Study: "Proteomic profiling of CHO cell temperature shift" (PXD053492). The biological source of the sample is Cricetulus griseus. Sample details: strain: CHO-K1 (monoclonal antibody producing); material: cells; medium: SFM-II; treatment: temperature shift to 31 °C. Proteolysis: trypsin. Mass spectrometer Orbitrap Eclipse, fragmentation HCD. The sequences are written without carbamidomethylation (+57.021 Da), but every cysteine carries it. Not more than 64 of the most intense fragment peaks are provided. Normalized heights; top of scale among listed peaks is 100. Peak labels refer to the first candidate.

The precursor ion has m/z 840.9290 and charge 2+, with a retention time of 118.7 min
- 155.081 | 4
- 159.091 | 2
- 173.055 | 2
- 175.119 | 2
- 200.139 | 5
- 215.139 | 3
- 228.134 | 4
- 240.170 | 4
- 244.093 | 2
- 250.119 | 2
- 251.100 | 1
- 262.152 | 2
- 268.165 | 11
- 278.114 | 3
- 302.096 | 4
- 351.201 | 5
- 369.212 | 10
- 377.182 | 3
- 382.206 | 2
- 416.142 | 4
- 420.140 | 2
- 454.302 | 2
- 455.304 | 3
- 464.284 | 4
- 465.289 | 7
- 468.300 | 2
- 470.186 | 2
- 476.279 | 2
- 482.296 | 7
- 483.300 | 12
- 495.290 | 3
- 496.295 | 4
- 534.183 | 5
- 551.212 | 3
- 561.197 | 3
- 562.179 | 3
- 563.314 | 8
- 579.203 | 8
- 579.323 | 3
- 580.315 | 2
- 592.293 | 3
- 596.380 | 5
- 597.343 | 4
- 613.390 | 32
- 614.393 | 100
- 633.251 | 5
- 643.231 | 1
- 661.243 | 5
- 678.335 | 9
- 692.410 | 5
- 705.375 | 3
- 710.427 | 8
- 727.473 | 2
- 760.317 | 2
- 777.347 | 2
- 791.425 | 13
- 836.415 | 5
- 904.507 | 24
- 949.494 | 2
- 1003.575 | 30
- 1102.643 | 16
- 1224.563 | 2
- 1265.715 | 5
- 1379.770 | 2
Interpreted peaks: 1003.575 y9 | 904.507 y8 | 1102.643 y10 | 791.425 y7 | 678.335 y6 | 579.203 b5 | 563.314 y5 | 661.243 b6-NH3 | 1265.715 y11 | 302.096 b3 | 416.142 b4 | 562.179 b5-NH3 | 561.197 b5-H2O | 377.182 int NYV | 551.212 a5 | 777.347 b7 | 1379.770 y12 | 173.055 b2 | 476.279 y4 | 175.119 y1 | 262.152 y2 | 760.317 b7-NH3
Suggested sequence: DGENYVVLLDSTLSR, 90%
Precursor error: +4.1 ppm
Share of listed intensity explained: 34%
Bonds covered: 12 of 14